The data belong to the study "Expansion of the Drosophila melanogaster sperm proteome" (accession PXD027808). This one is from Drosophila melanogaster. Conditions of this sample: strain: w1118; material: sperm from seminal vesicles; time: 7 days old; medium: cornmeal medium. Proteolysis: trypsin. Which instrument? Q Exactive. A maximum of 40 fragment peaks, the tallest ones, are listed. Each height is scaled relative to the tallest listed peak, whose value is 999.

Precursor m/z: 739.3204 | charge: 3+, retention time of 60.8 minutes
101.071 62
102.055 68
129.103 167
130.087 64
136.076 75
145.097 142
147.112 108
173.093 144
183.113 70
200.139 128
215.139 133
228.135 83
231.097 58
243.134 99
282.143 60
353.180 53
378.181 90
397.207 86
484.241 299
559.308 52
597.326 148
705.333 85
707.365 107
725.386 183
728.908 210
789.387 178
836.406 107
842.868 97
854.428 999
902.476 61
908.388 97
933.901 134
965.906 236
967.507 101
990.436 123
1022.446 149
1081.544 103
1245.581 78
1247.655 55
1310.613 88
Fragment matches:
147.112: y1
842.868: y14++
908.388: y15++
965.906: y16++
1022.446: y17++
173.093: b2
129.103: y1-H2O
130.087: y1-NH3
200.139: y2-H2O
933.901: y16-CH4SO++
145.097: a2
101.071: imm(Q)
102.055: imm(E)
Possible sequences:
1. TAIDMC(+57.02)M(+15.99)EFHTSTQELSAK	strong
2. TAIDM(+15.99)C(+57.02)MEFHTSTQELSAK	very weak
Too few site-determining ions to place the modification firmly.
Chemical formula: C91H146N24O34S3
Error: -9.1 ppm
Intensity explained: 30%
Backbone bonds with an ion: 5 of 18
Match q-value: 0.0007
Observed mass: 2214.939 Da
Stretches of unproven order: T1-A2, C6-A18